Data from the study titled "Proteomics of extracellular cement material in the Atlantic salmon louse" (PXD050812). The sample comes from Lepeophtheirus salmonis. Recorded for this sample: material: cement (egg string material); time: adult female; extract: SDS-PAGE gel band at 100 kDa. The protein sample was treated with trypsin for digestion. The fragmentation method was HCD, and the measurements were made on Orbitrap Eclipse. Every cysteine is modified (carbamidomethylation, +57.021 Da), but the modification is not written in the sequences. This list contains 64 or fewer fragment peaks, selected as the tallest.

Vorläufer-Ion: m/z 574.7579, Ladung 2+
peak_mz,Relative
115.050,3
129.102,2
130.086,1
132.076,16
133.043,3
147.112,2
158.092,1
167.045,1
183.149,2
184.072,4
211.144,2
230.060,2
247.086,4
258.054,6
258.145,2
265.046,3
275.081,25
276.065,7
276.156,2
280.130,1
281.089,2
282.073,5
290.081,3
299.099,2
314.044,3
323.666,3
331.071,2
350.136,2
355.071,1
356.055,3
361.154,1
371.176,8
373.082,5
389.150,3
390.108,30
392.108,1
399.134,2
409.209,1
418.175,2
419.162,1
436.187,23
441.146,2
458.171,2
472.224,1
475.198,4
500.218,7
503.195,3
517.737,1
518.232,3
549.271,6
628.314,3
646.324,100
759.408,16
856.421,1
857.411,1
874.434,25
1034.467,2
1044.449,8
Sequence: NCDIPICEK
Confidence: very strong
Competing matches: none found
Elemental formula: C46H77N13O17S2 | Calculated monoisotopic mass: 1147.5002 Da | Explained intensity: 81% | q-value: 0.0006 | Order taken from the database: none
Annotation:
147.112  y1
276.156  y2
436.187  y3
549.271  y4
646.324  y5
323.666  y5 2+
759.408  y6
874.434  y7
1034.467  y8
517.737  y8 2+
275.081  b2
390.108  b3
503.195  b4
129.102  y1-H2O
130.086  y1-NH3
258.145  y2-H2O
418.175  y3-H2O
419.162  y3-NH3
628.314  y5-H2O
856.421  y7-H2O
857.411  y7-NH3
258.054  b2-NH3
373.082  b3-NH3
247.086  a2
475.198  a4
183.149  internal-IP-CO
211.144  internal-IP
276.065  internal-CD
290.081  internal-CE
371.176  internal-PIC
389.150  internal-CDI
500.218  internal-PICE
133.043  imm C(cam)